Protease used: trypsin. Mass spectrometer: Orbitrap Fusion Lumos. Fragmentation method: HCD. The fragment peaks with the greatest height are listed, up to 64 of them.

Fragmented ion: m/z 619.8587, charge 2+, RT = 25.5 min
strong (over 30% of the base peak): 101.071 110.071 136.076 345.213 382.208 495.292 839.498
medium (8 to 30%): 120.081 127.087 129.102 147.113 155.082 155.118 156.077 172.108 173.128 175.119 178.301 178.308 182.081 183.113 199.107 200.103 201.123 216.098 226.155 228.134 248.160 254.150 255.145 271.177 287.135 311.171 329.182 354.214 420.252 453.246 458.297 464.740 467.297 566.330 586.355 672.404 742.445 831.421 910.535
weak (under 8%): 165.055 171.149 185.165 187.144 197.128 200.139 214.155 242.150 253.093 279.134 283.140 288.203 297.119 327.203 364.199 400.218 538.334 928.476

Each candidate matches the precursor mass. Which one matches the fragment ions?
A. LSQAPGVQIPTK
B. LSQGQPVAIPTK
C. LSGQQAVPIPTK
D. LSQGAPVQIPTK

A. b and y ions matched: 12 for A, 7 for B, 5 for C and 8 for D.

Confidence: very high
Fragment matches: 147.113 y1+ +K; 248.160 y2+ +T; 345.213 y3+ +P; 458.297 y4+ +I; 586.355 y5+ +Q; 742.445 y7+ +GV; 839.498 y8+ +P; 420.252 y8++; 910.535 y9+ +A; 201.123 b2+ +LS; 329.182 b3+ +Q; 400.218 b4+ +A; 129.102 y1-H2O+; 327.203 y3-H2O+; 183.113 b2-H2O+; 311.171 b3-H2O+; 382.208 b4-H2O+; 173.128 a2+; 254.150 internal PGV; 287.135 internal SQA; 495.292 internal PGVQI; 101.071 Imm-Q